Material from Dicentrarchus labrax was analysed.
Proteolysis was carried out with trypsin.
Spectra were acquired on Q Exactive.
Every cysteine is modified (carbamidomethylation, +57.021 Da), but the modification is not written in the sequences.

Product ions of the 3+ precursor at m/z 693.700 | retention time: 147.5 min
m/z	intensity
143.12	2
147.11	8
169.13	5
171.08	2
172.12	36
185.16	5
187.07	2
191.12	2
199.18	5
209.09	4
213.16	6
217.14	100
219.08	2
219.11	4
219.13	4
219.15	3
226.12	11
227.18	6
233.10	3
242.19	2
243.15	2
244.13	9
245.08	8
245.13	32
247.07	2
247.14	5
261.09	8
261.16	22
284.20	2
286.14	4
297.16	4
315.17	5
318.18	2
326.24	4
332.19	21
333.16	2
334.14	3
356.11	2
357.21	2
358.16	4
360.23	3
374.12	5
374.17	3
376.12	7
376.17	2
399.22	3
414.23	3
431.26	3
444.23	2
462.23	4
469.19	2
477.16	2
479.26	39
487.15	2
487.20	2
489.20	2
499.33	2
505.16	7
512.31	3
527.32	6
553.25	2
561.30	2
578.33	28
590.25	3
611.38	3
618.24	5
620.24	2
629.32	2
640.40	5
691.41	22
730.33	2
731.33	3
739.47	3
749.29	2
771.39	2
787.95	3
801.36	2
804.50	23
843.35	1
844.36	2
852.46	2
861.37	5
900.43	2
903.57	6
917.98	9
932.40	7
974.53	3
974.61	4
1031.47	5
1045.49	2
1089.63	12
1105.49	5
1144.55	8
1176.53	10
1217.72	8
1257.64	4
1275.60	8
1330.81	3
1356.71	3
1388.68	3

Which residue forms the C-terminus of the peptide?
That is lysine (K).

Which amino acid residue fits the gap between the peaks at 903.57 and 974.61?
The gap is 71.04, which matches alanine (A), residue mass 71.04.

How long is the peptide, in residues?
Its length is 18 residues.

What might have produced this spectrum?
- MLMEDELKDAVLLVFANK, 99%

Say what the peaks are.
y_1 (147.11); internal VL-CO (185.16); internal DA (187.07); internal FA-CO (191.12); internal LL-CO (199.18); internal VL (213.16); a_2 (217.14); internal FA (219.11); internal VF-CO (219.15); internal LL (227.18); internal ME-CO (233.10); internal LK (242.19); y_2-H2O (243.15); y_2-NH3 (244.13); internal ED (245.08); b_2 (245.13); internal VF (247.14); internal ME (261.09); y_2 (261.16); internal AVL (284.20); internal DAV (286.14); y_3-NH3 (315.17); internal VFA (318.18); internal VLL (326.24); y_3 (332.19); internal FAN (333.16); internal EDE-H2O (356.11); internal LKD (357.21); b_3-H2O (358.16); internal LVF (360.23); internal EDE (374.12); internal LME (374.17); internal MED (376.12); b_3 (376.17); internal DAVL (399.22); internal KDAV (414.23); internal LVFA (431.26); y_4-NH3 (462.23); y_4 (479.26); b_4-H2O (487.20); internal LMED (489.20); internal MEDE (505.16); b_9 2+ (553.25); y_5-NH3 (561.30); y_5 (578.33); b_5 (620.24); y_6 (691.41); b_6 (749.29); y_14 2+ (787.95); y_7 (804.50); b_7-H2O (844.36); y_15 2+ (852.46); y_8 (903.57); y_16 2+ (917.98); y_17 2+ (974.53); y_9 (974.61); y_10 (1089.63); b_9 (1105.49); b_10 (1176.53); y_11 (1217.72); b_11 (1275.60); y_12 (1330.81); b_12 (1388.68)

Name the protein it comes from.
ADP-ribosylation factor (LOC127352751, A0A8P4G7B2), residues 110 to 127.